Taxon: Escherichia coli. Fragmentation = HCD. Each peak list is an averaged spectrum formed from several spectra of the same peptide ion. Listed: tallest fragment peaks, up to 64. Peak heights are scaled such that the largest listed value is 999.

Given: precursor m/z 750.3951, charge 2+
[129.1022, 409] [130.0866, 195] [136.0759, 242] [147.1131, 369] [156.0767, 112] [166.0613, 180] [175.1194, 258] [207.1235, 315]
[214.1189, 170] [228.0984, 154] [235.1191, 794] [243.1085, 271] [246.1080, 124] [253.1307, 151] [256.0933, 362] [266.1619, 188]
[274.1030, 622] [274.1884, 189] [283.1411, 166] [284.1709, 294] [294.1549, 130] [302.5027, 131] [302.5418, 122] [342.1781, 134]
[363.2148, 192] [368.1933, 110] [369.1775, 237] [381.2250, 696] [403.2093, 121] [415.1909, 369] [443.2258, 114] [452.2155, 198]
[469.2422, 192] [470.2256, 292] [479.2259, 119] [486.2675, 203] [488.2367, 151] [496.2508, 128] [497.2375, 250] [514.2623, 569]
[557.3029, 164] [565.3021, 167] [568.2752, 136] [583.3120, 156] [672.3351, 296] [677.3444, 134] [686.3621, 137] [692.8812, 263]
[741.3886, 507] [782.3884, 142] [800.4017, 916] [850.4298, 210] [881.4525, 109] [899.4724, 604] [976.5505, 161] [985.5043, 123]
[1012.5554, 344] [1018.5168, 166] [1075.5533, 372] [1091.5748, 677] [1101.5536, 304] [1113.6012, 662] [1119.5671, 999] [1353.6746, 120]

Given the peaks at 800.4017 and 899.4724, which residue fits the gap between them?
The distance between the peaks is 99.0707, which fits the residue mass of valine (V), 99.0684.

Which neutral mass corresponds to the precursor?
Neutral mass = 2 × (m/z − 1.00728) = 1498.776 Da.

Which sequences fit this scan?
DGTITLVGAPATPHK + a sodium ion in place of a proton (+21.982 Da) (site open)
Match probability: 0.99
Alternatives: none close

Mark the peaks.
- a3, 246.11
- b3-H2O, 256.09
- b3, 274.10
- b4-H2O, 369.18
- y3, 403.21
- b5-H2O, 470.23
- b5, 488.24
- y11++, 557.30
- b6-H2O, 583.31
- y6, 672.34
- y14++, 692.88
- precursor-H2O++, 741.39
- y8-H2O, 782.39
- y8, 800.40
- y9-H2O, 881.45
- y9, 899.47
- y10, 1012.56
- y11, 1113.60

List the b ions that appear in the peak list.
b3 and b5.

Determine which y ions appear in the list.
y3, y6, y8, y9, y10, y11 and y14.

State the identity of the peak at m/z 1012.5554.
The signal at m/z 1012.5554 is annotated y10: the last 10 residues (LVGAPATPHK), charge 1+.